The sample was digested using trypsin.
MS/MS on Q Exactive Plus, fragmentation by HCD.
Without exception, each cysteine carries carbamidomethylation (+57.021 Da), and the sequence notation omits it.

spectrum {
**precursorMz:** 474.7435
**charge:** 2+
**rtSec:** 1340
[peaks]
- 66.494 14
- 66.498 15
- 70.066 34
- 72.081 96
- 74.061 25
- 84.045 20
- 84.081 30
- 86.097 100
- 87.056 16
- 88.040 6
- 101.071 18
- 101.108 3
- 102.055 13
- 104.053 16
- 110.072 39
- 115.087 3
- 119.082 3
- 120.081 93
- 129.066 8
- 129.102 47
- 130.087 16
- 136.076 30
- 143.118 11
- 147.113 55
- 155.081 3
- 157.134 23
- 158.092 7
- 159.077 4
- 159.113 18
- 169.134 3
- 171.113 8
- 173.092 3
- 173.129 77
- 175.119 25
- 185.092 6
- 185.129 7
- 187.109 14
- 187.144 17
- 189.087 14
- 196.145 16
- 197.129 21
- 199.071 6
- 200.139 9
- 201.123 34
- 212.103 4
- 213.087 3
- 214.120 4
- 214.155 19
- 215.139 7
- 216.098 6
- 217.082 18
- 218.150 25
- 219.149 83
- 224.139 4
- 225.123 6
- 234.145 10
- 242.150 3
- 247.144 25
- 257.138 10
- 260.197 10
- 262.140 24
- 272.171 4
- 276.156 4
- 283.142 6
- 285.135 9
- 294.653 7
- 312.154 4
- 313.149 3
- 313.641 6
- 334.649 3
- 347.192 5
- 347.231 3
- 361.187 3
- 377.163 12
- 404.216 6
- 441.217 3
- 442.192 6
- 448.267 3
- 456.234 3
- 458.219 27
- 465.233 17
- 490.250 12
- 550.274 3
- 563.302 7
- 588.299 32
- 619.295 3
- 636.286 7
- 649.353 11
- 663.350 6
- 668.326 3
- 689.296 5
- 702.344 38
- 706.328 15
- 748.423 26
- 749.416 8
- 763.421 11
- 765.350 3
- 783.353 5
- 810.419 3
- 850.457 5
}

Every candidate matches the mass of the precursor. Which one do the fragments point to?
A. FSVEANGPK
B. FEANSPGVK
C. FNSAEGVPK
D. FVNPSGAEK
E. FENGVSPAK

Selected: D, FVNPSGAEK.

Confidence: 0.99
Ions assigned:
70.066: imm(P)
72.081: imm(V)
84.045: imm(E-H2O)
84.081: imm(K-NH3)
87.056: imm(N)
101.108: imm(K)
102.055: imm(E)
120.081: imm(F)
129.102: y1-H2O
130.087: y1-NH3
147.113: y1
216.098: internal-SGA
219.149: a2
247.144: b2
276.156: y2
294.653: y6^2
313.149: internal-PSGA
347.192: y3
361.187: b3
404.216: y4
441.217: b4-NH3
442.192: internal-PSGAE
588.299: y6
702.344: y7